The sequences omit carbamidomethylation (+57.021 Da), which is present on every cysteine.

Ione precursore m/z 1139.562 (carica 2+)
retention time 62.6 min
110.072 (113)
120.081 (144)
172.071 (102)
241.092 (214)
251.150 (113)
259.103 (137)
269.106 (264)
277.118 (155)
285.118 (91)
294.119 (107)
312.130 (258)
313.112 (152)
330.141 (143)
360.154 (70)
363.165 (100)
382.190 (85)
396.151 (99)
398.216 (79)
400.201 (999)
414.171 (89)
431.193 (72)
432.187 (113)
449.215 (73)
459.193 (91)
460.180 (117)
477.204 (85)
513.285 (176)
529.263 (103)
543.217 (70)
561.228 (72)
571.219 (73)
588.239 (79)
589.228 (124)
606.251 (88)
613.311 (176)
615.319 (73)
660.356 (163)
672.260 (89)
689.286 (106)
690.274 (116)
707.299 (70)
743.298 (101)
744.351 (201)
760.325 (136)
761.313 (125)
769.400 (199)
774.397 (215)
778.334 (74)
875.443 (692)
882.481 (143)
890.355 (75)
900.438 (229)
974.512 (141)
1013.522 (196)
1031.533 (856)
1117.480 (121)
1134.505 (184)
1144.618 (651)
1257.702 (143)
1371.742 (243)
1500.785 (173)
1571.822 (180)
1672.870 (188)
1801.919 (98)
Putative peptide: GNSAFETAENILGVTNFIHML (0.99)
Modifications: none
Theoretical neutral mass: 2277.1100 Da
Share of listed intensity explained: 79%
From protein: FAD-dependent oxidoreductase domain-containing protein 2 (FOXRED2, Q8IWF2)
Fragment annotation:
110.072 (113) immonium H
120.081 (144) immonium F
172.071 (102) b2
241.092 (214) b3-H2O
251.150 (113) int(IH)
259.103 (137) b3
269.106 (264) int(HM)
277.118 (155) int(FE)
285.118 (91) ?
294.119 (107) ?
312.130 (258) b4-H2O
313.112 (152) b4-NH3
330.141 (143) b4
360.154 (70) ?
363.165 (100) int(TNF)
382.190 (85) y3-H2O
396.151 (99) ?
398.216 (79) int(FIH)
400.201 (999) y3
414.171 (89) ?
431.193 (72) ?
432.187 (113) ?
449.215 (73) a5
459.193 (91) ?
460.180 (117) b5-NH3
477.204 (85) b5
513.285 (176) y4
529.263 (103) ?
543.217 (70) ?
561.228 (72) ?
571.219 (73) ?
588.239 (79) b6-H2O
589.228 (124) b6-NH3
606.251 (88) b6
613.311 (176) ?
615.319 (73) ?
660.356 (163) y5
672.260 (89) ?
689.286 (106) b7-H2O
690.274 (116) b7-NH3
707.299 (70) b7
743.298 (101) ?
744.351 (201) ?
760.325 (136) b8-H2O
761.313 (125) b8-NH3
769.400 (199) ?
774.397 (215) y6
778.334 (74) b8
875.443 (692) y7
882.481 (143) ?
890.355 (75) b9-NH3
900.438 (229) ?
974.512 (141) y8
1013.522 (196) y9-H2O
1031.533 (856) y9
1117.480 (121) b11-NH3
1134.505 (184) b11
1144.618 (651) y10
1257.702 (143) y11
1371.742 (243) y12
1500.785 (173) y13
1571.822 (180) y14
1672.870 (188) y15
1801.919 (98) y16

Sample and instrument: This sample is of Homo sapiens origin. Fragmentation mode: HCD.